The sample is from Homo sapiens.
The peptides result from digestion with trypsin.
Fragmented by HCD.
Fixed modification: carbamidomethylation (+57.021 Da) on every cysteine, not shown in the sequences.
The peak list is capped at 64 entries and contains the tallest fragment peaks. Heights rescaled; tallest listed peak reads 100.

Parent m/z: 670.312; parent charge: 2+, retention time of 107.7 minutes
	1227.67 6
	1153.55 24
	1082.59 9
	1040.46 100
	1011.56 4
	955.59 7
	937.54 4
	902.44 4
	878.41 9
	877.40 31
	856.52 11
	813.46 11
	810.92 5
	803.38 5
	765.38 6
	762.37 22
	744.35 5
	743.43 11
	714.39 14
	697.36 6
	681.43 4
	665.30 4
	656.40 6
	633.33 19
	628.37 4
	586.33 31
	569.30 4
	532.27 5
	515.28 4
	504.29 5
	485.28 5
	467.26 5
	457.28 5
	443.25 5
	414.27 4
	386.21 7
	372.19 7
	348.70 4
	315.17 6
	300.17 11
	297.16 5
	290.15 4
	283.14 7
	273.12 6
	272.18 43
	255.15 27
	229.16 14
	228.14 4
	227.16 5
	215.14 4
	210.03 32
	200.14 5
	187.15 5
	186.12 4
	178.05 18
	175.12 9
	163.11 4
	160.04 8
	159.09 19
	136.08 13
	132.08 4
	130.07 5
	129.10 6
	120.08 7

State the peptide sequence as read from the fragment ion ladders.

Charge 2+ and m/z 670.312 put the neutral mass of the precursor at 1338.609 Da.

In the y series, reading runs from the C-terminus and begins at water plus a proton (19.018):
y1 175.12: +156.10 = R
y2 290.15: +115.03 = D
y4 532.27: +242.12 = tentatively E + L/I, or K + N, or N + Q, order unknown
y5 633.33: +101.06 = T
y6 762.37: +129.04 = E
y7 877.40: +115.03 = D
y8 1040.46: +163.06 = Y
y9 1153.55: +113.09 = L/I
Remainder from the last y ion to MH+: 186.07 = W

So far the sequence reads WLYDET{242.12}DR, with masses in place of the unread parts. Read L as L or I.

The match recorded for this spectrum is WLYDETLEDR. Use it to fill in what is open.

242.12 = LE (calculated 242.127)
Calculated mass 1338.609 Da; observed 1338.609 Da.

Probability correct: 0.99
Ions assigned:
Y immonium: 136.08
W immonium: 159.09
y1: 175.12
int. TL-CO: 187.15
int. TL: 215.14
a2: 272.18
y2-NH3: 273.12
y2: 290.15
b2: 300.17
y4: 532.27
y5: 633.33
y6-H2O: 744.35
y6: 762.37
y7: 877.40
y8: 1040.46
y9: 1153.55